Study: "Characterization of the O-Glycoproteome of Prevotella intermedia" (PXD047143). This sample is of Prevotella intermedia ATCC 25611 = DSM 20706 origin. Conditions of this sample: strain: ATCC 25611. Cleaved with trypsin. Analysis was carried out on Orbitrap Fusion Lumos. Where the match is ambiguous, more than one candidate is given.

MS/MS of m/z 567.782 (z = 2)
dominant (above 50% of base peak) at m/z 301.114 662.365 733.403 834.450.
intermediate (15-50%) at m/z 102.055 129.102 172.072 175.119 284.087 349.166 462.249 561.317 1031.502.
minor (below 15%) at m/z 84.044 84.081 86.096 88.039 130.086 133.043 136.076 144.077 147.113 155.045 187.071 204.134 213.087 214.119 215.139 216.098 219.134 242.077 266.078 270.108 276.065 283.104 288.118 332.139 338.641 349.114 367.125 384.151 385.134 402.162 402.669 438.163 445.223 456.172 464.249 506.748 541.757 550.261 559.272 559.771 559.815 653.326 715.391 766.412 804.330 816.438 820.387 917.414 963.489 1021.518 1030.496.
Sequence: NGETATVLC(pam)R - 90%
PTMs: propionamide on C9
Chemical formula: C45H79N15O17S
Explained intensity: 70%
Bond coverage: 8 of 9
Observed mass: 1133.549 Da
Order not shown by the fragments: N1-G2
Assignments:
84.044 imm(E-18)
86.096 imm(L/I)
102.055 imm(E)
144.077 a(2)
155.045 b(2)-17
172.072 b(2)
175.119 y(1)
187.071 internal GE
270.108 internal GET-18
283.104 b(3)-18
284.087 b(3)-17
288.118 internal GET
301.114 b(3)
332.139 y(2)-17
349.166 y(2)
384.151 b(4)-18
385.134 b(4)-17
402.162 b(4)
445.223 y(3)-17
456.172 b(5)-17
462.249 y(3)
559.272 parent-17(2+)
559.771 parent-17(2+) 13C
561.317 y(4)
662.365 y(5)
715.391 y(6)-18
733.403 y(6)
816.438 y(7)-18
834.450 y(7)
963.489 y(8)